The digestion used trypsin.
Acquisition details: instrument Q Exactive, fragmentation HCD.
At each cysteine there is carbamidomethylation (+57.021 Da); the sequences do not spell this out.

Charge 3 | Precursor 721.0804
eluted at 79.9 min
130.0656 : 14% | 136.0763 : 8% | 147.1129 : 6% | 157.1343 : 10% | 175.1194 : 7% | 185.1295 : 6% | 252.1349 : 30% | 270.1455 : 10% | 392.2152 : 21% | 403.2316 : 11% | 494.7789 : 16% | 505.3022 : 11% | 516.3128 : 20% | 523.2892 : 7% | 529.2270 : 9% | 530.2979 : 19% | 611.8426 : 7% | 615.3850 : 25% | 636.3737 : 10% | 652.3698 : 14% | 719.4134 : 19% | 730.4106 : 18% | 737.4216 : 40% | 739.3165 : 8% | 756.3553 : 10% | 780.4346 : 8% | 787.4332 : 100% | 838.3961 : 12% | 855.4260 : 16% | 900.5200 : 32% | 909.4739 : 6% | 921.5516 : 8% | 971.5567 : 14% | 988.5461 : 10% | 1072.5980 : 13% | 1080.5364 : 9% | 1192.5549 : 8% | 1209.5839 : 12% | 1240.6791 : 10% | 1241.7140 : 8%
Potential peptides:
* ALPPATGVLTPATALGDVLVER: confident, 99%
Explained intensity: 56% | Bond coverage: 11 of 21 | Measured neutral mass: 2160.219 Da | Residues the ladder does not order: A1-L2, P3-T10, P11-A12, V20-E21
Matched peaks: 157.1343 a(2) | 175.1194 y(1) | 185.1295 b(2) | 252.1349 internal PAT-18 | 270.1455 internal PAT | 403.2316 y(3) | 516.3128 y(4) | 523.2892 internal PPATGV | 611.8426 y(12)-18^2+ | 615.3850 y(5) | 719.4134 y(14)-17^2+ | 730.4106 y(6) | 787.4332 y(7) | 900.5200 y(8) | 921.5516 b(10) | 971.5567 y(9) | 1072.5980 y(10) | 1240.6791 y(12)